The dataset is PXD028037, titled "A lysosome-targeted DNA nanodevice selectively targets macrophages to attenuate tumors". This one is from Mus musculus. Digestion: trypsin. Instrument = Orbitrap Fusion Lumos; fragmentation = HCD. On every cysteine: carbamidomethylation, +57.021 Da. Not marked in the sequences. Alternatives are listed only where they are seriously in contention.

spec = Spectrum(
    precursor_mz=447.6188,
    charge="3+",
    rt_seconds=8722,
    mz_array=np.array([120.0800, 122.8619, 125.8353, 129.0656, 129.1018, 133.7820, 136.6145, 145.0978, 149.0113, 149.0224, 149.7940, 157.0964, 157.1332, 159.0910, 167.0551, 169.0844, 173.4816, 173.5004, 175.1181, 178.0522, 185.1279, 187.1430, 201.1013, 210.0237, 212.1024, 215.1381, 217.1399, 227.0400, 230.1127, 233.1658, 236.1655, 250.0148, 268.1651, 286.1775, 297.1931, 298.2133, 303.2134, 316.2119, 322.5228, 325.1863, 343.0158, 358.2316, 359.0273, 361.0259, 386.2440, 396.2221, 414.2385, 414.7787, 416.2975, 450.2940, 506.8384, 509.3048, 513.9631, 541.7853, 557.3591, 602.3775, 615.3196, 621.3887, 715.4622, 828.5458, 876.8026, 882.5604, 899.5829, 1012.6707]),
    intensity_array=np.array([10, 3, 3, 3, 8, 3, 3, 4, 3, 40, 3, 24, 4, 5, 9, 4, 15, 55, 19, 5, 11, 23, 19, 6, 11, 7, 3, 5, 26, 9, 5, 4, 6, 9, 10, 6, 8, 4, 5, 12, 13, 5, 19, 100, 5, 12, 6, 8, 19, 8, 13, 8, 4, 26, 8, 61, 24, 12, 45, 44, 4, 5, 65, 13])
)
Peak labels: 175.1181 [y1+] | 303.2134 [y2+] | 416.2975 [y3+] | 602.3775 [y4+] | 715.4622 [y5+] | 358.2316 [y5++] | 828.5458 [y6+] | 414.7787 [y6++] | 899.5829 [y7+] | 450.2940 [y7++] | 1012.6707 [y8+] | 506.8384 [y8++] | 557.3591 [y9++] | 621.3887 [y11++] | 157.0964 [b2+] | 882.5604 [y7-NH3+] | 129.1018 [a2+] | 212.1024 [int. GAT-H2O] | 230.1127 [int. GAT] | 268.1651 [int. ATL-H2O] | 286.1775 [int. ATL] | 298.2133 [int. LAL] | 159.0910 [imm W]
Candidates:
#1 VGATLALLWLKR - 99%
Formula: C64H109N17O14 | Precursor mass error: +0.4 ppm | Intensity explained: 46% | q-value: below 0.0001 | Protein's organism: Mus musculus